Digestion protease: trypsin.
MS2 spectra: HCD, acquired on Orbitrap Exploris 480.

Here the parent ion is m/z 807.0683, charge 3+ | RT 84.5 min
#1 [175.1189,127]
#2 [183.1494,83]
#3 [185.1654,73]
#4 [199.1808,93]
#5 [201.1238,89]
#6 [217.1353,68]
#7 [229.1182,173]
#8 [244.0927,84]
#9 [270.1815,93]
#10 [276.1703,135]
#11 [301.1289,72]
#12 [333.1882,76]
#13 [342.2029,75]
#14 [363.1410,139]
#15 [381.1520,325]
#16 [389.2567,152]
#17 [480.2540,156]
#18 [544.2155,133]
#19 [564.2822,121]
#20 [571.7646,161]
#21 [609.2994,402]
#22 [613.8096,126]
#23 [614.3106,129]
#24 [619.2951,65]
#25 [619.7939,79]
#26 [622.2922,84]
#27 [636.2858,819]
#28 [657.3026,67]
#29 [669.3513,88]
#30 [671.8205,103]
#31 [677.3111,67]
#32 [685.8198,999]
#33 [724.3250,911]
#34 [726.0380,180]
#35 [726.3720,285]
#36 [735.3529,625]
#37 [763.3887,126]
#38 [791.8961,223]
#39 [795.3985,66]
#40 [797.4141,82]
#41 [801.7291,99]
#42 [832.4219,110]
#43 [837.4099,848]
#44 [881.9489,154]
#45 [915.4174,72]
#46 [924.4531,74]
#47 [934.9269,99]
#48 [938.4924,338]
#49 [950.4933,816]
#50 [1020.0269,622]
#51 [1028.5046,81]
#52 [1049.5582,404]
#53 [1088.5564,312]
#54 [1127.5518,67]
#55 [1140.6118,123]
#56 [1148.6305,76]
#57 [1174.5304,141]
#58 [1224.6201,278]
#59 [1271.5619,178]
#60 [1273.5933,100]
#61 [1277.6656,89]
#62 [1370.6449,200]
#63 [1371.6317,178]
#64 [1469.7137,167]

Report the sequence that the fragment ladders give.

The precursor appears at m/z 807.0683 with charge 3+; its neutral mass is 2418.183 Da.

Starting from water plus a proton (19.018), the y series reads from the C-terminus:
y1 175.1189: +156.1011 = R
y3 333.1882: +158.0693 = a gap that could be A + S, or G + T
y4 480.2540: +147.0658 = F
y5 609.2994: +129.0454 = E
y6 724.3250: +115.0256 = D
y7 837.4099: +113.0849 = L/I
y8 950.4933: +113.0834 = L/I
y9 1049.5582: +99.0649 = V
y10 1148.6305: +99.0723 = V
y11 1277.6656: +129.0351 = E
Beyond the last y ion, up to the whole peptide (MH+): 1141.52 = a stretch that the mass alone does not identify

The b-ion series, read from the N-terminus, with a start of 1.007 (one proton):
b2 244.0927: +243.0854 = a gap that could be D + Q, or E + N, or G + W
b3 381.1520: +137.0593 = H
b4 544.2155: +163.0635 = Y
b5 657.3026: +113.0871 = L/I
b 1271.5619: +614.2593 = a stretch that the mass alone does not identify
b 1370.6449: +99.0830 = V
b 1469.7137: +99.0688 = V

b 657.3026 plus y 1277.6656 differs from the neutral mass plus two protons by 485.23 = a stretch that the mass alone does not identify

Putting the steps together: <gap 243.0854>HYL<gap 485.23>EVVLLDEF<gap 158.0693>R. This is not a full sequence. L stands for leucine or isoleucine, which have the same mass.

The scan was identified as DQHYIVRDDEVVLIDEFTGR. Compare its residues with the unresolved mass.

Gap 243.0854 -> DQ (243.086)
Gap 485.23 -> VRDD (485.223)
Gap 158.0693 -> TG (158.069)
Whole peptide: calculated 2418.182 Da, measured 2418.183.

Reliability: 0.99
Ions assigned: 175.1189 [y1], 201.1238 [int(EV-CO)], 229.1182 [int(EV)], 244.0927 [b2], 301.1289 [int(HY)], 333.1882 [y3], 342.2029 [int(LID)], 363.1410 [b3-H2O], 381.1520 [b3], 480.2540 [y4], 544.2155 [b4], 571.7646 [b9^2], 609.2994 [y5], 636.2858 [b10^2], 657.3026 [b5], 677.3111 [b11-NH3^2], 685.8198 [b11^2], 724.3250 [y6], 726.0380 [y18^3], 726.3720 [y18^3 isotope], 735.3529 [b12^2], 791.8961 [b13^2], 832.4219 [y14^2], 837.4099 [y7], 881.9489 [y15^2], 938.4924 [y16^2], 950.4933 [y8], 1020.0269 [y17^2], 1049.5582 [y9], 1088.5564 [y18^2], 1148.6305 [y10], 1271.5619 [b10], 1277.6656 [y11], 1370.6449 [b11], 1469.7137 [b12]